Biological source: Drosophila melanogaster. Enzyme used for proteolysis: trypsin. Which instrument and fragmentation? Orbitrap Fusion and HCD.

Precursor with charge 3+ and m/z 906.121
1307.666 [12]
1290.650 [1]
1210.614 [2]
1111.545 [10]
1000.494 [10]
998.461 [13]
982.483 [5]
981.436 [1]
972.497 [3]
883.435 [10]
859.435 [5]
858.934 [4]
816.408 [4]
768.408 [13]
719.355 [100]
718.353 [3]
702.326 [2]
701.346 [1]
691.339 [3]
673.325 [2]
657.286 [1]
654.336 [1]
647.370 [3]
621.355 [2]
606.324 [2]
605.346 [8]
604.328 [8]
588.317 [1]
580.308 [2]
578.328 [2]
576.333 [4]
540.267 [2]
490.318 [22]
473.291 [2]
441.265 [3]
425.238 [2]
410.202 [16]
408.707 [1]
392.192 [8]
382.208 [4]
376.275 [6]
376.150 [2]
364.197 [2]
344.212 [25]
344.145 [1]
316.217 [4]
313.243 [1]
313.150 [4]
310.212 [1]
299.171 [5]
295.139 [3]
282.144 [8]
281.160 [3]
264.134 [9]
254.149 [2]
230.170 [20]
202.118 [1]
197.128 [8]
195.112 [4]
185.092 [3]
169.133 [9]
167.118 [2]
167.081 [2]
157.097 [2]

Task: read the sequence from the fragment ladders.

Given a precursor m/z of 906.121 and a charge of 3+, the neutral mass equals 2715.341 Da.

y series (read from the C-terminus; start 19.018, water plus a proton):
y1 376.275: +357.257 = K(+229.16)
y2 490.318: +114.043 = N
y3 605.346: +115.028 = D
y4 768.408: +163.062 = Y
y5 883.435: +115.027 = D
y6 998.461: +115.026 = D
y7 1111.545: +113.084 = L/I
y8 1210.614: +99.069 = V
y9 1307.666: +97.052 = P
Remainder from the last y ion to MH+: 1408.68 = residues left unassigned

b ladder from the N-terminus, baseline proton = 1.007:
b1 344.212: +343.205 = N with the terminal +229.16
b2 441.265: +97.053 = P
b3 604.328: +163.063 = Y
b4 719.355: +115.027 = D
b5 816.408: +97.053 = P
b7 1000.494: +184.086 = perhaps P + S (order unknown)

Across the two ladders, b 1000.494 to the complement of y 1307.666: 409.20 = residues left unassigned

Together the steps give [+229.1629]-NPYDP<184.086><409.20>PVLDDYDNK[+229.1629], with each open stretch written as its mass. L stands for leucine or isoleucine, which have the same mass.

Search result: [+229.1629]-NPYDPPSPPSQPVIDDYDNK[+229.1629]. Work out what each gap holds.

- PS: calculated 184.085, observed 184.086
- PPSQ: calculated 409.196, observed 409.20
The whole peptide comes to 2715.343 Da, against 2715.341 measured.

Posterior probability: 0.99
Annotation: 157.097: internal-PS-28, 167.081: internal-PS-18, 167.118: internal-PP-28, 169.133: internal-PV-28, 185.092: internal-PS, 195.112: internal-PP, 197.128: internal-PV, 230.170: tag ion, 264.134: internal-PPS-18, 282.144: internal-PPS, 295.139: internal-PSQ-18, 310.212: internal-PVI, 313.150: internal-PSQ, 316.217: a1, 344.145: internal-IDD, 344.212: b1, 376.150: internal-PYD, 376.275: y1, 410.202: internal-PPSQ, 425.238: internal-PVID, 441.265: b2, 473.291: y2-17, 490.318: y2, 540.267: internal-PVIDD, 576.333: a3, 588.317: y3-17, 604.328: b3, 605.346: y3, 606.324: internal-PPSQPV, 654.336: y9^2, 657.286: internal-PYDPPS, 701.346: b4-18, 702.326: b4-17, 719.355: b4, 768.408: y4, 816.408: b5, 858.934: y13^2, 859.435: y13^2 iso1, 883.435: y5, 972.497: a7, 981.436: y6-17, 982.483: b7-18, 998.461: y6, 1000.494: b7, 1111.545: y7, 1210.614: y8, 1290.650: y9-17, 1307.666: y9